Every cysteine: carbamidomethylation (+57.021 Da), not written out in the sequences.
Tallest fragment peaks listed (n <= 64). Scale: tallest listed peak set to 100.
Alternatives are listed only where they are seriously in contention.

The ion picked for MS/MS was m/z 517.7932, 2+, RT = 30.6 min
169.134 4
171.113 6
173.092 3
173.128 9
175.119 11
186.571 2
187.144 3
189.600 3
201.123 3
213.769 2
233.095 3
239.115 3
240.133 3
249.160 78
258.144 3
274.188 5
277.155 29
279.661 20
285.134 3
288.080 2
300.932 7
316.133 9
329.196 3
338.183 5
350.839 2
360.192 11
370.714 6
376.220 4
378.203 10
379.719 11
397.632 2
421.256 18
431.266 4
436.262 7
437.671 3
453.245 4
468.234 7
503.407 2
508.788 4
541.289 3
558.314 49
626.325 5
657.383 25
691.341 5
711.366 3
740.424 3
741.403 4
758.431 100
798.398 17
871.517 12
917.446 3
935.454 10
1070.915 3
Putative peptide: YLTVHFVR, probability 99%
Molecular formula: C50H75N13O11
Monoisotopic mass: 1033.5709 Da
Matched intensity: 77%
Bonds covered: 7 of 7
Measured neutral mass: 1033.572 Da
Ion assignments:
169.134 4 unknown
171.113 6 unknown
173.092 3 unknown
173.128 9 TV-CO internal
175.119 11 y1
186.571 2 unknown
187.144 3 unknown
189.600 3 unknown
201.123 3 TV internal
213.769 2 unknown
233.095 3 unknown
239.115 3 unknown
240.133 3 unknown
249.160 78 a2
258.144 3 unknown
274.188 5 y2
277.155 29 b2
279.661 20 y4 2+
285.134 3 HF internal
288.080 2 unknown
300.932 7 unknown
316.133 9 unknown
329.196 3 y5 2+
338.183 5 TVH internal
350.839 2 unknown
360.192 11 b3-H2O
370.714 6 y6-H2O 2+
376.220 4 unknown
378.203 10 b3
379.719 11 y6 2+
397.632 2 unknown
421.256 18 y3
431.266 4 unknown
436.262 7 y7 2+
437.671 3 unknown
453.245 4 unknown
468.234 7 unknown
503.407 2 unknown
508.788 4 parent-H2O 2+
541.289 3 y4-NH3
558.314 49 y4
626.325 5 unknown
657.383 25 y5
691.341 5 unknown
711.366 3 unknown
740.424 3 y6-H2O
741.403 4 y6-NH3
758.431 100 y6
798.398 17 unknown
871.517 12 y7
917.446 3 unknown
935.454 10 unknown
1070.915 3 unknown

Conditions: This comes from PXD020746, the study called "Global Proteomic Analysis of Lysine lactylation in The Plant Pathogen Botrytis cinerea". Experimental condition: organism: Botrytis cinerea; strain: B05.10; material: mycelium; genotype: wild type; medium: YEPD; extract: anti-lactyllysine enriched tryptic peptides. The enzyme used for digestion was trypsin. The mass spectrometer used was Q Exactive HF, with HCD as the fragmentation method.